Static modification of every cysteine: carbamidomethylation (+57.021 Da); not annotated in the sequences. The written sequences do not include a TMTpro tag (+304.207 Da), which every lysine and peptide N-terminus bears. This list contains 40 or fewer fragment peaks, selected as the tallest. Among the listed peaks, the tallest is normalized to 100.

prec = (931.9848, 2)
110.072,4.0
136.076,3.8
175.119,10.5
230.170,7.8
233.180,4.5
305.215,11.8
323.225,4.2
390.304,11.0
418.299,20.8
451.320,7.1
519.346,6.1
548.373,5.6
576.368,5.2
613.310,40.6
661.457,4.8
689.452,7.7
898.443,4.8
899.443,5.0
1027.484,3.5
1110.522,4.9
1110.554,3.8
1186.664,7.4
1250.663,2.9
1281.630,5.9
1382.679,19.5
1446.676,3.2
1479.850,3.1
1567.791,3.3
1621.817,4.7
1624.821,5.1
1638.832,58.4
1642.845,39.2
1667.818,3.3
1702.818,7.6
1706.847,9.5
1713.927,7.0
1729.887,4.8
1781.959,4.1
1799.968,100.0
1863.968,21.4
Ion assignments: 175.119 y1; 613.310 y4; 898.443 y7; 1027.484 y8; 418.299 b1; 519.346 b2; 576.368 b3; 689.452 b4; 1250.663 b9; 1110.522 y9-CH4SO; 1186.664 b9-CH4SO; 390.304 a1; 548.373 a3; 661.457 a4; 136.076 immonium Y; 305.215 tag ion; 899.443 y7 13C
Best candidate: ITGLM[Oxidation]EGLDYQFR
ID confidence: 99%
Close rivals: nothing close
Molecular formula: C77[13C]7H132N18[15N]2O25S
Intensity explained: 32%
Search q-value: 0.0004
Protein match: Titin (TTN, A0A9F5I8Y1)

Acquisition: Sample source (organism): Python bivittatus. The enzyme used for digestion was trypsin. Acquired on Q Exactive HF-X. Fragment m/z values are singly charged equivalents where a charge could be assigned, and as recorded otherwise.